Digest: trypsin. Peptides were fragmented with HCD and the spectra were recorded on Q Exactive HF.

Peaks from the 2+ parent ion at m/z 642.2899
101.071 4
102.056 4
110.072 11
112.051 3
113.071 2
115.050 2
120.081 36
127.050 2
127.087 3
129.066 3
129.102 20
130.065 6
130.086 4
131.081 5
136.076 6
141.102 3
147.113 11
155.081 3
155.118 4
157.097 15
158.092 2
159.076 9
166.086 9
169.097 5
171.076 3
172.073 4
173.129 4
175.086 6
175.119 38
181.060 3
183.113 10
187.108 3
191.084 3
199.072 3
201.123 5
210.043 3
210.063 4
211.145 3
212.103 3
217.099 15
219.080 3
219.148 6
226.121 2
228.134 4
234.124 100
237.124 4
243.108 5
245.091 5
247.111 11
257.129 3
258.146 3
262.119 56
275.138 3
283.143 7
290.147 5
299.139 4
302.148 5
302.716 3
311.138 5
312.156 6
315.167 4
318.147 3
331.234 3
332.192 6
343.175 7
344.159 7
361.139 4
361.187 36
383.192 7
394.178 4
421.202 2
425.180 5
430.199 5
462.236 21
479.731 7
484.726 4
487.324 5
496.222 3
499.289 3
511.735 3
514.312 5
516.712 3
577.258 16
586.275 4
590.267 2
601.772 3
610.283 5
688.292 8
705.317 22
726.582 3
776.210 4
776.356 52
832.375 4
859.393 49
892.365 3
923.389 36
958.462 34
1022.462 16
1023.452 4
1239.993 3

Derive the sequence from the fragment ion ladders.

Precursor m/z = 642.2899, charge = 2+, neutral mass = 1282.565 Da.

The y ladder begins at 19.018 (water plus a proton) and is read from the C-terminus:
y1 175.119: +156.101 = R
y2 290.147: +115.028 = D
y4 462.236: +172.089 = maybe A + T; order not shown
y5 577.258: +115.022 = D
y6 705.317: +128.059 = Q
y7 776.356: +71.039 = A
y9 1022.462: +246.106 = maybe M(+15.99) + V; order not shown
Intact peptide (MH+) less the final y ion: 261.11 = maybe F + N; order not shown

Take a proton (1.007) as the start and read the b series from the N-terminus:
b2 262.119: +261.112 = maybe F + N; order not shown
b3 361.187: +99.068 = V
b(n) 923.389: +562.202 = a stretch of undetermined residues
Remainder from the last b ion to MH+ minus water: 342.17 = maybe R + W; order not shown

Between the cleavages of b 361.187 and y 776.356, by the precursor mass: 147.04 = M(+15.99)
Between the cleavages of b 923.389 and y 462.236, by the precursor mass: 101.05 = T
Between the cleavages of b 923.389 and y 290.147, by the precursor mass: 71.04 = A

Partial sequence: (261.112 Da)VM[Oxidation]AQDTADR.

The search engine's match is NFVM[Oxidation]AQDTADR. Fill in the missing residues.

261.112: NF, 261.111 by calculation
The whole peptide comes to 1282.561 Da, against 1282.565 measured.

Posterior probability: 0.99
Annotated peaks: 175.119 [y1] | 290.147 [y2] | 462.236 [y4] | 577.258 [y5] | 705.317 [y6] | 776.356 [y7] | 1022.462 [y9] | 511.735 [y9^2] | 262.119 [b2] | 361.187 [b3] | 923.389 [b8] | 158.092 [y1-NH3] | 688.292 [y6-NH3] | 859.393 [y8-CH4SO] | 958.462 [y9-CH4SO] | 479.731 [y9-CH4SO^2] | 245.091 [b2-NH3] | 343.175 [b3-H2O] | 344.159 [b3-NH3] | 234.124 [a2] | 191.084 [M[Oxidation]A-CO internal] | 219.080 [M[Oxidation]A internal] | 247.111 [VM[Oxidation] internal] | 318.147 [VM[Oxidation]A internal] | 394.178 [FVM[Oxidation] internal] | 101.071 [imm(Q)] | 120.081 [imm(F)]